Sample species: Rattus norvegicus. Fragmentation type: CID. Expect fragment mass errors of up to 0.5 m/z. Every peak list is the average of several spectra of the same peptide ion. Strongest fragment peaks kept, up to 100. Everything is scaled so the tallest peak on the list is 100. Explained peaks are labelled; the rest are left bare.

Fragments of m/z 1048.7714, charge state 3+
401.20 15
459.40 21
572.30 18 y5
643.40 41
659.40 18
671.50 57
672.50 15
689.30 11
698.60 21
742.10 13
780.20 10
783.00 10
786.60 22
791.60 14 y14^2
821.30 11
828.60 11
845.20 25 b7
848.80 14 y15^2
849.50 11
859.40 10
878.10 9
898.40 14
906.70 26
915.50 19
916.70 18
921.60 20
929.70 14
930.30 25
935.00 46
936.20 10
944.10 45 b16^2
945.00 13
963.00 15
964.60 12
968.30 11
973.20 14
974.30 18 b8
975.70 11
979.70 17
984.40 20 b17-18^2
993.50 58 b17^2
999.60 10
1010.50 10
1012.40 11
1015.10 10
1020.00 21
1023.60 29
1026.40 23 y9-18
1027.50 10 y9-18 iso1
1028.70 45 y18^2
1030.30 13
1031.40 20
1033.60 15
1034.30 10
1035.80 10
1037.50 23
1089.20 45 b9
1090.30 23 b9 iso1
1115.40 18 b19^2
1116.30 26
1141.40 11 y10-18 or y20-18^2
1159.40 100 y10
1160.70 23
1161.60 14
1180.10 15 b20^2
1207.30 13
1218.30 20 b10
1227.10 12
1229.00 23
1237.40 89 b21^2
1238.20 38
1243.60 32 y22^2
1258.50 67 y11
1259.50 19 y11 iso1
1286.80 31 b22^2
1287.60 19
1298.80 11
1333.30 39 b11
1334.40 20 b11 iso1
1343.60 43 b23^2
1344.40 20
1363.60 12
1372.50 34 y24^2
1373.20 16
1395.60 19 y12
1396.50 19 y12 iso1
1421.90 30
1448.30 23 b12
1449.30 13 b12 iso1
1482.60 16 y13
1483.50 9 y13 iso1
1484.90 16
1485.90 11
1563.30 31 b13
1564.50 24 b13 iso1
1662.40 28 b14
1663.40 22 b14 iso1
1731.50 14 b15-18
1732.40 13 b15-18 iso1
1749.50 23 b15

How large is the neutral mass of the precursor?
3143.292 Da, calculated as (m/z − 1.00728) × 3.

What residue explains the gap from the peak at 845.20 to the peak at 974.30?
Gap of 129.10 observed, consistent with residue mass 129.04 for glutamate (E).

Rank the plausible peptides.
1. REDEEGEEDEDDDVSHVDEEDVLGVQR - 0.99

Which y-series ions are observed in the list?
y5, y10, y11, y12, y13, y14, y15, y18, y22 and y24.

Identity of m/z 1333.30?
The peak at m/z 1333.30 is the ion b11, which here means the first 11 residues (REDEEGEEDED), charge 1+.